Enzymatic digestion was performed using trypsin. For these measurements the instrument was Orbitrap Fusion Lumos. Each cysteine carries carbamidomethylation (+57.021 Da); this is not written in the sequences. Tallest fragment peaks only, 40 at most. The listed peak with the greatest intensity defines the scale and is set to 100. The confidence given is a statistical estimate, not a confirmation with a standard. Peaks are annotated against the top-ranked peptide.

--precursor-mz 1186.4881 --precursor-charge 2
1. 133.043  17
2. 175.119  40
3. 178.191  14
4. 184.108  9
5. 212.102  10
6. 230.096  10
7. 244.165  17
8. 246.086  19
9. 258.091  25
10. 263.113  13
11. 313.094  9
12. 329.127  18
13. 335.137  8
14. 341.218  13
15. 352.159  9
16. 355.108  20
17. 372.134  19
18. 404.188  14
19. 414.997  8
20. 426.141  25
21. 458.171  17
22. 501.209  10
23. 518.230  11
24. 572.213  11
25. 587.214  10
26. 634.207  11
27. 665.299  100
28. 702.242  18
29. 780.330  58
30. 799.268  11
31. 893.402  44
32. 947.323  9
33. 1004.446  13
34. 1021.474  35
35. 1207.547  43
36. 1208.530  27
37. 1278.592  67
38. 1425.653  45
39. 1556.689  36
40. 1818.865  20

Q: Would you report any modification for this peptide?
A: No, nothing to report.

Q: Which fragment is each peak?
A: {"y1": 175.119, "y4": 404.188, "y5": 518.230, "y6": 665.299, "y7": 780.330, "y8": 893.402, "y9": 1021.474, "y10": 1207.547, "y11": 1278.592, "y12": 1425.653, "y13": 1556.689, "b2": 212.102, "b3": 372.134, "b5": 572.213, "b8": 947.323, "y5-NH3": 501.209, "y9-NH3": 1004.446, "b3-NH3": 355.108, "b4-NH3": 426.141, "a2": 184.108, "int PC-CO": 230.096, "int PC": 258.091, "int PCA": 329.127, "int PCAE": 458.171, "int PCAEE": 587.214, "int PCAEED": 702.242, "Imm-C(cam)": 133.043}

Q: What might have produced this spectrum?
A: NPCAEEDMFAWQIDFNGGDR
ID confidence: firm

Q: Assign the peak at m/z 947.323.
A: That's b8 at m/z 947.323, in other words the first 8 residues (NPCAEEDM), charge 1+.